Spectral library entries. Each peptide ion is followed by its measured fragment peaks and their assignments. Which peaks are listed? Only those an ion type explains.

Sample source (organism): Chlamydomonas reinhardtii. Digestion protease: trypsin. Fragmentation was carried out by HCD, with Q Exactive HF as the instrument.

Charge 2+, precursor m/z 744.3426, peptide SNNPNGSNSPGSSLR
175.1196=43 [y1]
202.0819=100 [b2]
299.0984=28 [b3-NH3]
578.2805=41 [y12-NH3^2]
586.7891=29 [y12^2]
587.2874=36 [y12^2+i]
616.3428=65 [y6]
703.3798=37 [y7]
817.4191=35 [y8]
961.4774=57 [y10]
1172.5587=66 [y12]
P(correct): 90%